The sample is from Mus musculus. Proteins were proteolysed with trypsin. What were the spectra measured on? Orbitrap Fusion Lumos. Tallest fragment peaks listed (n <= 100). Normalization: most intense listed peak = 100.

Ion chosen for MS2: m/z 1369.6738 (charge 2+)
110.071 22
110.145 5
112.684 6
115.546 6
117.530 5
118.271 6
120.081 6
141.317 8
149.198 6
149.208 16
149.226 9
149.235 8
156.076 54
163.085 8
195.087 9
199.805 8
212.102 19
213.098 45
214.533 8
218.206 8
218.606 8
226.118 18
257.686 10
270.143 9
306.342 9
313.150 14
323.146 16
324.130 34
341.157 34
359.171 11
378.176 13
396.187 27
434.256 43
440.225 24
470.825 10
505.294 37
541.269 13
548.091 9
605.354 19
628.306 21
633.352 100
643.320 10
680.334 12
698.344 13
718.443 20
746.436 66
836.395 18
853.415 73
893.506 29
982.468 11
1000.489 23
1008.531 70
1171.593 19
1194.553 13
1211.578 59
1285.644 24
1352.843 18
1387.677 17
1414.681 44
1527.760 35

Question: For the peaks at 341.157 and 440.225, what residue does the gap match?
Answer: The two peaks differ by 99.068; this matches valine (V), residue mass 99.068.

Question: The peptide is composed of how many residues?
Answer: 21 amino acid residues.

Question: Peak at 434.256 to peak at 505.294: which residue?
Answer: Difference 71.038, in line with alanine (A) (residue mass 71.037).

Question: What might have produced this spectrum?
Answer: [TMTpro]-EAQIFDYNEIPNFPQSTVQGH
Estimated confidence: 0.99
Also possible: none

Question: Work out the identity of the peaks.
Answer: Imm-H = 110.071; Imm-F = 120.081; y1+ = 156.076; y2-H2O+ = 195.087; internal PN = 212.102; y2+ = 213.098; internal PQ = 226.118; internal PQS = 313.150; y3-H2O+ = 323.146; y3-NH3+ = 324.130; y3+ = 341.157; internal PNF = 359.171; b1+ = 434.256; y4+ = 440.225; b2+ = 505.294; y5+ = 541.269; a3+ = 605.354; y6+ = 628.306; b3+ = 633.352; a4+ = 718.443; b4+ = 746.436; y8-NH3+ = 836.395; y8+ = 853.415; b5+ = 893.506; y9-H2O+ = 982.468; y9+ = 1000.489; b6+ = 1008.531; b7+ = 1171.593; y11-NH3+ = 1194.553; y11+ = 1211.578; b8+ = 1285.644; b9+ = 1414.681; b10+ = 1527.760

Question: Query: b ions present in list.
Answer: b1, b2, b3, b4, b5, b6, b7, b8, b9 and b10.